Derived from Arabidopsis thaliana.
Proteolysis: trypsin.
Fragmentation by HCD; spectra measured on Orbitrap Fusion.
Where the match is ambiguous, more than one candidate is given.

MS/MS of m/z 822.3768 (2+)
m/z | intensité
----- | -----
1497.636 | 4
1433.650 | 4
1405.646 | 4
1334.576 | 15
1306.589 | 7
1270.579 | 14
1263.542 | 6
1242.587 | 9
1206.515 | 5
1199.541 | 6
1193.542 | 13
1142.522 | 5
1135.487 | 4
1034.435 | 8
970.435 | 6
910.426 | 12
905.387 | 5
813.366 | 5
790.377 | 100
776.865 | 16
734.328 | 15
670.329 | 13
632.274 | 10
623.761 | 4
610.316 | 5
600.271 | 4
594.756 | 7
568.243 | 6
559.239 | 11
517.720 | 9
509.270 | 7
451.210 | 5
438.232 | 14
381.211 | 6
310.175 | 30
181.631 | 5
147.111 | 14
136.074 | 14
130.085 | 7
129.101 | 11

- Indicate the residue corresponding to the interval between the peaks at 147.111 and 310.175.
  gap=163.064; residue=tyrosine (Y); residue mass=163.063

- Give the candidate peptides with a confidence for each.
  1) M[Oxidation]FRPADGNETAGAYK [secure]

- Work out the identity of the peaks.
  m/z 147.11: y1
m/z 310.18: y2
m/z 381.21: y3
m/z 438.23: y4
m/z 509.27: y5
m/z 610.32: y6
m/z 910.43: y9
m/z 1193.54: y12
m/z 451.21: b3
m/z 734.33: b6
m/z 905.39: b8
m/z 1034.44: b9
m/z 517.72: b9²⁺
m/z 1135.49: b10
m/z 568.24: b10²⁺
m/z 1206.52: b11
m/z 1263.54: b12
m/z 632.27: b12²⁺
m/z 1334.58: b13
m/z 1497.64: b14
m/z 129.10: y1-H2O
m/z 130.09: y1-NH3
m/z 670.33: b6-CH4SO
m/z 970.44: b9-CH4SO
m/z 559.24: b10-H2O²⁺
m/z 1142.52: b11-CH4SO
m/z 594.76: b11-H2O²⁺
m/z 1199.54: b12-CH4SO
m/z 623.76: b12-NH3²⁺
m/z 1270.58: b13-CH4SO
m/z 790.38: precursor-CH4SO²⁺
m/z 813.37: precursor-H2O²⁺
m/z 136.07: imm. Y

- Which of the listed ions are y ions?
  y1, y2, y3, y4, y5, y6, y9 and y12.

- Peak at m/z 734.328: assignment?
  At m/z 734.328 the ion is b6, which denotes the first 6 residues (MFRPAD), charge 1+.

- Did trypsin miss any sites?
  Missed cleavages: none.